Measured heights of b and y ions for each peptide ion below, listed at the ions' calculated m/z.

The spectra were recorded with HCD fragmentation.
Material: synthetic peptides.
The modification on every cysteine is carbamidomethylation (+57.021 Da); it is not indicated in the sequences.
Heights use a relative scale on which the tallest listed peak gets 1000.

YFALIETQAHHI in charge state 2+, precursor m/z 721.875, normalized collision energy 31
mz=269.161 int=154 y2
mz=311.139 int=659 b2
mz=382.176 int=1000 b3
mz=406.220 int=205 y3
mz=474.749 int=115 y8++
mz=495.260 int=213 b4
mz=566.809 int=196 y10++
mz=706.363 int=275 y6
mz=835.406 int=684 y7
mz=948.490 int=460 y8
mz=1061.574 int=189 y9
mz=1132.611 int=316 y10

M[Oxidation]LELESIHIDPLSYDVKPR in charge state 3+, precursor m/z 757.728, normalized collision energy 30
mz=175.119 int=142 y1
mz=261.127 int=832 b2
mz=272.172 int=211 y2
mz=307.685 int=56 y5++
mz=389.216 int=83 y6++
mz=390.169 int=826 b3
mz=400.267 int=144 y3
mz=432.732 int=132 y7++
mz=485.239 int=127 b8++
mz=499.335 int=446 y4
mz=503.253 int=87 b4
mz=537.801 int=369 y9++
mz=595.314 int=111 y10++
mz=599.295 int=180 b10++
mz=614.362 int=170 y5
mz=632.296 int=77 b5
mz=651.856 int=78 y11++
mz=720.386 int=519 y12++
mz=776.928 int=105 y13++
mz=777.425 int=290 y6
mz=820.444 int=260 y14++
mz=832.412 int=94 b7
mz=864.457 int=508 y7
mz=884.965 int=490 y15++
mz=941.507 int=781 y16++
mz=977.541 int=67 y8
mz=1006.028 int=890 y17++
mz=1062.570 int=194 y18++
mz=1074.594 int=1000 y9
mz=1189.621 int=524 y10
mz=1197.582 int=107 b10
mz=1302.705 int=248 y11
mz=1439.764 int=110 y12

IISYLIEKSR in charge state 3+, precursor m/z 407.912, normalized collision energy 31
mz=175.119 int=289 y1
mz=227.175 int=194 b2
mz=262.151 int=58 y2
mz=373.232 int=267 y6++
mz=390.246 int=260 y3
mz=454.764 int=263 y7++
mz=477.271 int=100 b4
mz=498.280 int=784 y8++
mz=519.289 int=704 y4
mz=554.822 int=270 y9++
mz=632.373 int=1000 y5
mz=745.457 int=747 y6
mz=908.520 int=176 y7
mz=995.552 int=152 y8

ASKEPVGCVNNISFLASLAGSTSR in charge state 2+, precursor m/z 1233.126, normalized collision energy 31
mz=175.119 int=90 y1
mz=262.151 int=56 y2
mz=287.171 int=201 b3
mz=363.199 int=79 y3
mz=416.214 int=817 b4
mz=450.231 int=91 y4
mz=507.252 int=307 y5
mz=578.289 int=473 y6
mz=612.335 int=235 b6
mz=669.357 int=82 b7
mz=691.373 int=225 y7
mz=778.405 int=435 y8
mz=829.387 int=98 b8
mz=849.442 int=498 y9
mz=928.456 int=165 b9
mz=962.527 int=350 y10
mz=1025.523 int=646 y20++
mz=1109.595 int=228 y11
mz=1196.627 int=1000 y12
mz=1197.608 int=539 y23++
mz=1269.626 int=116 b12
mz=1309.711 int=262 y13
mz=1423.754 int=264 y14
mz=1537.797 int=464 y15
mz=1636.865 int=196 y16
mz=1796.896 int=101 y17
mz=1853.917 int=271 y18

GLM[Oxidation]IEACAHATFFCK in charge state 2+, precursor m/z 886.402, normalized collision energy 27
mz=307.143 int=280 y2
mz=318.148 int=861 b3
mz=454.212 int=304 y3
mz=601.280 int=236 y4
mz=702.328 int=659 y5
mz=727.831 int=237 y12++
mz=773.365 int=212 y6
mz=801.349 int=790 y13++
mz=910.424 int=282 y7
mz=1141.492 int=339 y9
mz=1212.529 int=816 y10
mz=1341.571 int=1000 y11
mz=1454.656 int=594 y12
mz=1465.660 int=270 b13

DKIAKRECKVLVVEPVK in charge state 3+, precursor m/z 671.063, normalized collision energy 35
mz=147.113 int=859 y1
mz=244.129 int=390 b2
mz=246.181 int=98 y2
mz=343.234 int=771 y3
mz=357.213 int=226 b3
mz=428.250 int=45 b4
mz=472.277 int=106 y4
mz=501.263 int=38 b8++
mz=565.311 int=225 b9++
mz=571.345 int=113 y5
mz=614.845 int=221 b10++
mz=671.387 int=1000 b11++
mz=720.921 int=188 b12++
mz=770.456 int=94 b13++
mz=783.497 int=151 y7
mz=827.987 int=364 y14++
mz=834.977 int=147 b14++
mz=882.566 int=71 y8
mz=884.529 int=251 y15++

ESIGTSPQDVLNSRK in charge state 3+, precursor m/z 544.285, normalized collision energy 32
mz=147.113 int=66 y1
mz=217.082 int=103 b2
mz=252.648 int=6 y4++
mz=303.214 int=10 y2
mz=309.190 int=20 y5++
mz=358.724 int=33 y6++
mz=387.187 int=7 b4
mz=390.246 int=70 y3
mz=416.238 int=7 y7++
mz=480.267 int=49 y8++
mz=504.289 int=159 y4
mz=528.793 int=1000 y9++
mz=572.309 int=520 y10++
mz=617.373 int=238 y5
mz=622.833 int=161 y11++
mz=651.344 int=735 y12++
mz=707.886 int=117 y13++
mz=716.441 int=133 y6
mz=751.402 int=21 y14++
mz=831.468 int=176 y7
mz=959.527 int=68 y8
mz=1056.580 int=141 y9
mz=1143.612 int=20 y10
mz=1301.681 int=6 y12

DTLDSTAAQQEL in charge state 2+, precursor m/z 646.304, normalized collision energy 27
mz=132.102 int=1000 y1
mz=217.082 int=690 b2
mz=261.145 int=252 y2
mz=330.166 int=210 b3
mz=389.203 int=526 y3
mz=445.193 int=417 b4
mz=517.262 int=343 y4
mz=532.225 int=161 b5
mz=588.299 int=250 y5
mz=704.310 int=327 b7
mz=775.347 int=376 b8
mz=903.405 int=226 b9

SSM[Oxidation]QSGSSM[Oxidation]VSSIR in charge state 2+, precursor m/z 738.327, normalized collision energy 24
mz=175.119 int=231 y1
mz=288.203 int=81 y2
mz=322.107 int=173 b3
mz=375.235 int=253 y3
mz=450.165 int=307 b4
mz=462.267 int=546 y4
mz=537.197 int=316 b5
mz=561.336 int=196 y5
mz=577.777 int=89 y11++
mz=594.219 int=92 b6
mz=651.295 int=837 y12++
mz=681.251 int=67 b7
mz=694.811 int=109 y13++
mz=708.371 int=122 y6
mz=768.283 int=23 b8
mz=795.403 int=336 y7
mz=882.435 int=290 y8
mz=915.318 int=48 b9
mz=939.456 int=1000 y9
mz=1014.387 int=179 b10
mz=1026.488 int=940 y10
mz=1101.419 int=95 b11
mz=1154.547 int=512 y11
mz=1301.535 int=59 b13